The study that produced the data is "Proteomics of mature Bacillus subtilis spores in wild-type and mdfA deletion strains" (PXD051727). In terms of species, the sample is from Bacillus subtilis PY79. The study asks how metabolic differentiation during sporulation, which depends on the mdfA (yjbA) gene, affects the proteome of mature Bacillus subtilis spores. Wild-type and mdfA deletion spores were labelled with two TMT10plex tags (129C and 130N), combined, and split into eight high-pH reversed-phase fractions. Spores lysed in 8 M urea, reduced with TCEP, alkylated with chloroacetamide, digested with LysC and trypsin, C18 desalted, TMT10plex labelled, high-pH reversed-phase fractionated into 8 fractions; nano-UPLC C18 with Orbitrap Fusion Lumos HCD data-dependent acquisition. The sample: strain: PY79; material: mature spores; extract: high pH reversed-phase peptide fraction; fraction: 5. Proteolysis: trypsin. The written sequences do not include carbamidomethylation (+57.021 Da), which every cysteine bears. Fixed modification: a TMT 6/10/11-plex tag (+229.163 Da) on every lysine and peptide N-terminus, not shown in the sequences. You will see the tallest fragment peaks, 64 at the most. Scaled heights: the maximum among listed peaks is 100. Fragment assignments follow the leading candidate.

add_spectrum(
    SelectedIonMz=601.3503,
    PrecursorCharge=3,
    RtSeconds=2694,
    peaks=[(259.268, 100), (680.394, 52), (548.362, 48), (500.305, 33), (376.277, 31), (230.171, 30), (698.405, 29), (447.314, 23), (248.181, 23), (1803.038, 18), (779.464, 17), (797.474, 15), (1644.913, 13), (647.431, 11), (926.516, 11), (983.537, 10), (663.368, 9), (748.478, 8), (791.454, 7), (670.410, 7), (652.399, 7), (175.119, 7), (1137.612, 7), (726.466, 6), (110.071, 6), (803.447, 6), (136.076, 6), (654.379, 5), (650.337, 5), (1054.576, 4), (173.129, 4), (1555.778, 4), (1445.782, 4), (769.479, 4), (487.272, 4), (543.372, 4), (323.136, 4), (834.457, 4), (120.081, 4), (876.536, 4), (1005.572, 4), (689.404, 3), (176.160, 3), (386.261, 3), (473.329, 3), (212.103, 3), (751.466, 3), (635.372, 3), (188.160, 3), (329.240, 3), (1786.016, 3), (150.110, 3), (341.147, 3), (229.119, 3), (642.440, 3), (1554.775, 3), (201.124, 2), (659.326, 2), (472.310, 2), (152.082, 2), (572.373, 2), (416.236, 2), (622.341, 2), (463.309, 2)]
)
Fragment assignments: 376.277 (y1 +K), 447.314 (y2 +A), 548.362 (y3 +T), 647.431 (y4 +V), 748.478 (y5 +T), 876.536 (y7 +GA), 1005.572 (y8 +E), 329.240 (b1 +V), 386.261 (b2 +G), 500.305 (b3 +N), 698.405 (b5 +PT), 797.474 (b6 +V), 926.516 (b7 +E), 983.537 (b8 +G), 1054.576 (b9 +A), 680.394 (b5-H2O), 779.464 (b6-H2O), 1137.612 (b10-H2O), 472.310 (a3), 670.410 (a5), 769.479 (a6), 173.129 (internal-TV-CO), 201.124 (internal-TV), 212.103 (internal-NP), 229.119 (internal-VE), 230.171 (intact tag)
Ranking: {"VGNPTVEGATVTAK": "99%"}
Chemical formula: C73[13C]8H138N18[15N]2O25
Calculated monoisotopic mass: 1801.0351 Da
Explained intensity: 56%
Bond coverage: 12 of 13